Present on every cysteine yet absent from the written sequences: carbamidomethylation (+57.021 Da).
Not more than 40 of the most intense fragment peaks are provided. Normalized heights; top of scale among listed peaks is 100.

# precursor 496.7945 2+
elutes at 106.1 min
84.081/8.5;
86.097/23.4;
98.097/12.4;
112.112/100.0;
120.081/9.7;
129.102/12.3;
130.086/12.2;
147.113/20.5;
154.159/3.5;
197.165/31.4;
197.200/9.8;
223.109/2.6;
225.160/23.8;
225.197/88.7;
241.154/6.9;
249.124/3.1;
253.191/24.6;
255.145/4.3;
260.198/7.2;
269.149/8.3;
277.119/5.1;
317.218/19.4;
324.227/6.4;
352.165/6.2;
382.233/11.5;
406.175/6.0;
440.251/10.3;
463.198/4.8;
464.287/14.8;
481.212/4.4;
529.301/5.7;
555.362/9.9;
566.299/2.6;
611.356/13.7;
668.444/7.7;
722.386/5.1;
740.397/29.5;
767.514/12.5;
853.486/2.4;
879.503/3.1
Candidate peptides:
  (+26)-ILEFFGLK, 80%
Precursor neutral mass: 991.574 Da
Fragment annotation: 112.112 a1+; 225.197 a2+; 740.397 y6+; 253.191 b2+; 86.097 imm(L/I); 147.113 y1+; 317.218 y3+; 464.287 y4+; 611.356 y5+; 129.102 y1-H2O+; 130.086 y1-NH3+; 382.233 b3+; 120.081 imm(F); 84.081 imm(K-NH3); 260.198 y2+; 352.165 internal-FFG; 529.301 b4+; 722.386 y6-H2O+; 277.119 internal-EF; 481.212 internal-EFFG; 249.124 internal-EF-CO; 853.486 y7+

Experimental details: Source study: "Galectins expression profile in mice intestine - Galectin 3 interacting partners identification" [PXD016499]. Derived from Mus musculus. Recorded for this sample: strain: C57BL/6; material: jejunum enterocytes. The protease here was trypsin. Peptide fragmentation: HCD.